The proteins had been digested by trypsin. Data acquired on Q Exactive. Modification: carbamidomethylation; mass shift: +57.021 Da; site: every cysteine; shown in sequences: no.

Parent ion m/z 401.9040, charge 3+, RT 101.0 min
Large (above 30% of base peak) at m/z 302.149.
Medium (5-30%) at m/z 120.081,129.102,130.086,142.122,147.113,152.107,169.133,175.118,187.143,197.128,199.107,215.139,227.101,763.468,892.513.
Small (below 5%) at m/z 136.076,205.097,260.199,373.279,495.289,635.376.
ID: LTPEKFDLLK
Match confidence: 99%
Other possibilities: none found
PTMs: none
Elemental formula: C57H94N12O16
Precursor error: -0.8 ppm
Explained intensity: 44%
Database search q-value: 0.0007
Residues whose order the peaks leave open: L1-T2, F6-D7
Peak annotations:
120.081,F immonium
129.102,y1-H2O
130.086,y1-NH3
147.113,y1
187.143,y3 2+
197.128,b2-H2O
215.139,b2
260.199,y2
373.279,y3
495.289,y8 2+
635.376,y5
763.468,y6
892.513,y7